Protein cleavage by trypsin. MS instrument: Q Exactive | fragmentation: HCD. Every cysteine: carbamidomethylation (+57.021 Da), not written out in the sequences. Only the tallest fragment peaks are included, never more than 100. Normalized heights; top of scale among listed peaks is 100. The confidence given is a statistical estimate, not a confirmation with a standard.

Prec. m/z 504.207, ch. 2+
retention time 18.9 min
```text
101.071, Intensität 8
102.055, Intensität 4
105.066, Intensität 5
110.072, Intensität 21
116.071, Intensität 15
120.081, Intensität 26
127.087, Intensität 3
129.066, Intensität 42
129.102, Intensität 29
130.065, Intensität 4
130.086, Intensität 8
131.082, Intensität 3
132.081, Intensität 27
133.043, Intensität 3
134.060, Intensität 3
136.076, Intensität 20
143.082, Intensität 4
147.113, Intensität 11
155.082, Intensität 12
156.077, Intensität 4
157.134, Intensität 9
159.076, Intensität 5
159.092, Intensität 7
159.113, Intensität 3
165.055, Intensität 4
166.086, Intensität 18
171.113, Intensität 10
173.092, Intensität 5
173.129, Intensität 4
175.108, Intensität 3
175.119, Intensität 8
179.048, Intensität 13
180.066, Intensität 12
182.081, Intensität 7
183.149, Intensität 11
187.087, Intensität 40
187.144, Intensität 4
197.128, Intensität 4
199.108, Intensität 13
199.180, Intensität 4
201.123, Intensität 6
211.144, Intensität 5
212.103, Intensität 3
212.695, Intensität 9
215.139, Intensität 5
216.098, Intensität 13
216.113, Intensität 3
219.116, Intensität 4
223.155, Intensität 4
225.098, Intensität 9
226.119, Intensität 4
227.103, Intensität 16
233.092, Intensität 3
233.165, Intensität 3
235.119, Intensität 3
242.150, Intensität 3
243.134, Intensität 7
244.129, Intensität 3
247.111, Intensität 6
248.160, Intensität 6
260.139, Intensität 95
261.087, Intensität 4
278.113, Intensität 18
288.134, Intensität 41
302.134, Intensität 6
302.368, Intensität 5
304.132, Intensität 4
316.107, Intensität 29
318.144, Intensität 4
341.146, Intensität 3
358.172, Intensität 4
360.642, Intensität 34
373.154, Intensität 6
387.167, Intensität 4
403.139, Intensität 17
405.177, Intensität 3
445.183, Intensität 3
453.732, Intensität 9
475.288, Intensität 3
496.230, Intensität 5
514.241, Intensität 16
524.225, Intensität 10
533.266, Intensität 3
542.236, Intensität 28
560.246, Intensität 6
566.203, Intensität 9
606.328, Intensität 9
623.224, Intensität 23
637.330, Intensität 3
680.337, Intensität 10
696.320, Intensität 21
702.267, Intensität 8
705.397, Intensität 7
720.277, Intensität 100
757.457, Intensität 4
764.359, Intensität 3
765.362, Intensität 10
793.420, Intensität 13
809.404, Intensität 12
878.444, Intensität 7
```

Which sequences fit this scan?
TWPGYSHC
Match probability: 0.99

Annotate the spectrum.
179.05 = y1+, 316.11 = y2+, 403.14 = y3+, 566.20 = y4+, 623.22 = y5+, 720.28 = y6+, 360.64 = y6++, 288.13 = b2+, 702.27 = y6-H2O+, 260.14 = a2+, 318.14 = internal PGY, 405.18 = internal PGYS, 445.18 = internal GYSH, 542.24 = internal PGYSH, 110.07 = imm(H), 133.04 = imm(C(cam)), 136.08 = imm(Y), 159.09 = imm(W)

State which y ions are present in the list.
y1, y2, y3, y4, y5 and y6.